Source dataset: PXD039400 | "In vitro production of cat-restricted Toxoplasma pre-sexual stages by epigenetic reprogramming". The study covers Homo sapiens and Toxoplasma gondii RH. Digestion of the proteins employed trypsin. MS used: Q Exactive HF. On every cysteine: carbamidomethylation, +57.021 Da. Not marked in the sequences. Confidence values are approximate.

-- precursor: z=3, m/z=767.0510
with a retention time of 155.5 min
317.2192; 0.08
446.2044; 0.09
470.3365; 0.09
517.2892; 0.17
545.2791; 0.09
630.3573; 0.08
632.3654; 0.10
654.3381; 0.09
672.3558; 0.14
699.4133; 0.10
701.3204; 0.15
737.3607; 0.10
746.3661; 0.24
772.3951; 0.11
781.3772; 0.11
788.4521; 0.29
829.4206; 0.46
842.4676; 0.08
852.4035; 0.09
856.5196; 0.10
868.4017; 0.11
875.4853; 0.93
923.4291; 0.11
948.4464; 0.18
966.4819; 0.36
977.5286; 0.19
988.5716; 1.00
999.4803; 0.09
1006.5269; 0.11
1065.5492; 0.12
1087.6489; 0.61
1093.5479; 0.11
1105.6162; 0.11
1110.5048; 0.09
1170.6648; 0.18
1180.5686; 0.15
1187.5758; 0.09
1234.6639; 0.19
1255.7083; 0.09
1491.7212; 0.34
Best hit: HEATYVLGQLGCQDAGEPLLK (probable)
Modified residues: only the fixed ones; Elemental formula: C100H159N27O33S; Error: -0.1 ppm; Explained intensity: 6%; Bonds covered: 5 of 20; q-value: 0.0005; Neutral mass: 2298.131 Da
Interpreted peaks: 470.3365 y4 | 842.4676 y8 | 1187.5758 y11 | 701.3204 b6 | 999.4803 b9
Likely co-fragmented peptide: LGQM(ox)VLSGVDTVLGK/2 at m/z 766.92, with 317.2192 y3 | 446.2044 b4 | 545.2791 b5 | 632.3654 y6 | 788.4521 y8 | 875.4853 y9 | 988.5716 y10